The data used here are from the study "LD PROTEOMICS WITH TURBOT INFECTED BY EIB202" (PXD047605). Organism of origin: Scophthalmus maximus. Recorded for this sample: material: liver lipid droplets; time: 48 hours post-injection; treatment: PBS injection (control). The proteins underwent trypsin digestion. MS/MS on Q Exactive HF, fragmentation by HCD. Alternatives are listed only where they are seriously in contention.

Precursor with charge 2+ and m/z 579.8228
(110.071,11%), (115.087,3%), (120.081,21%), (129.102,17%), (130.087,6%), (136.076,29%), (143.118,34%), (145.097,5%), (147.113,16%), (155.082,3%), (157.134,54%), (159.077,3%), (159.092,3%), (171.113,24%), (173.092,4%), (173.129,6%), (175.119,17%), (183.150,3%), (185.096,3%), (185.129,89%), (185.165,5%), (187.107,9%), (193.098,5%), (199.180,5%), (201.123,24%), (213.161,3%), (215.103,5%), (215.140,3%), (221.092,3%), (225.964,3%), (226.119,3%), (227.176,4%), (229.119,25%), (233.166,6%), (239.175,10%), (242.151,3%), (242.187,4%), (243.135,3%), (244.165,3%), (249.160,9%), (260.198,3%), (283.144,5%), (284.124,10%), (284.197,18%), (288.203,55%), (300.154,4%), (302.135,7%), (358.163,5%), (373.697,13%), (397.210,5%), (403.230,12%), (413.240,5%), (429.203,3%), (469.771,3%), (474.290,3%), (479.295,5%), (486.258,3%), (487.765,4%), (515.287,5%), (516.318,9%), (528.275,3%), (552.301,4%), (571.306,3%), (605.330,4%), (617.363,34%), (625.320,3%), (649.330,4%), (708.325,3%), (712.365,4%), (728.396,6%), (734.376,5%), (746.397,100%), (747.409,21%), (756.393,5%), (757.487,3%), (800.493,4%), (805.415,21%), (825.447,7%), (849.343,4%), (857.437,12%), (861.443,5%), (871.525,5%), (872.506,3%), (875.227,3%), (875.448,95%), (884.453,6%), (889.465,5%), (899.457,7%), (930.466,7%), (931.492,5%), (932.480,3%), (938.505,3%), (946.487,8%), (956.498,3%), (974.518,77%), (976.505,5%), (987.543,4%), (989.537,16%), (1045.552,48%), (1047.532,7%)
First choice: IAVEETIDLR
Estimated probability: 99%
Not ruled out: none found
PTMs: none
Elemental formula: C50H87N13O18
Monoisotopic mass: 1157.6292 Da
Mass error: +1.6 ppm
Backbone bonds with an ion: 9 of 9
Order not shown by the fragments: none
Marked peaks:
- 143.118: internal-AV-CO
- 157.134: a2
- 171.113: internal-AV
- 175.119: y1
- 185.129: b2
- 201.123: internal-VE-CO
- 215.140: internal-TI
- 229.119: internal-VE
- 284.197: b3
- 288.203: y2
- 300.154: internal-AVE
- 358.163: internal-VEE
- 403.230: y3
- 413.240: b4
- 487.765: y8 2+
- 516.318: y4
- 571.306: p-NH3 2+
- 617.363: y5
- 625.320: b6-H2O
- 728.396: y6-H2O
- 857.437: y7-H2O
- 875.448: y7
- 956.498: y8-H2O
- 974.518: y8
- 1045.552: y9